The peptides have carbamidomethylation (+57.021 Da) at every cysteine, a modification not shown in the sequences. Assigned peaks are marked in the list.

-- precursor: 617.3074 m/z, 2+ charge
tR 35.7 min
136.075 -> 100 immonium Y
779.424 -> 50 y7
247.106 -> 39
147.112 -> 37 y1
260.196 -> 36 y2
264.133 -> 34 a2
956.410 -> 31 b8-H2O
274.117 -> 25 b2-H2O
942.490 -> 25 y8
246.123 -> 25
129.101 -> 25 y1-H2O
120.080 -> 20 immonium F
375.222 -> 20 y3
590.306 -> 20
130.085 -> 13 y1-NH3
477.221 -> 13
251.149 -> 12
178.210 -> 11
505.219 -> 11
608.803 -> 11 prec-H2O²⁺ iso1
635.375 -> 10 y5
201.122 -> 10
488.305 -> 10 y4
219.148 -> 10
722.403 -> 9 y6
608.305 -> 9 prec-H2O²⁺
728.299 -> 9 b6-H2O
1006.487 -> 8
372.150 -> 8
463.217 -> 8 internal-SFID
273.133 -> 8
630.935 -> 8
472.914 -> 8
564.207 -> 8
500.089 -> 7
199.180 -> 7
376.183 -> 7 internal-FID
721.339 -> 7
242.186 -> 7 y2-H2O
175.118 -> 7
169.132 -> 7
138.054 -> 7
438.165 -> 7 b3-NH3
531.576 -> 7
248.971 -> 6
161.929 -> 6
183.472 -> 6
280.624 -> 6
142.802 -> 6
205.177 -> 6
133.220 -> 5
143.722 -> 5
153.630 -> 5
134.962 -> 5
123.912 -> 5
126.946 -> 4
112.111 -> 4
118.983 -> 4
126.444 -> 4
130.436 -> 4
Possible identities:
- QYYGSFIDLK, confident
Modifications: none
Theoretical neutral mass: 1232.6077 Da
Explained intensity: 61%
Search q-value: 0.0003
Protein: Hypothetical lipoprotein (Fjoh_2799, A5FG54)
Species: Flavobacterium johnsoniae
Precursor neutral mass: 1232.600 Da
Order taken from the database: Q1-Y2

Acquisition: The origin of the sample is Flavobacterium johnsoniae UW101. The sample: strain: UW101; material: soluble fraction; extract: SDS-PAGE gel bands, trypsin digest. Proteolysis was carried out with trypsin. MS/MS acquired on Orbitrap Fusion Lumos.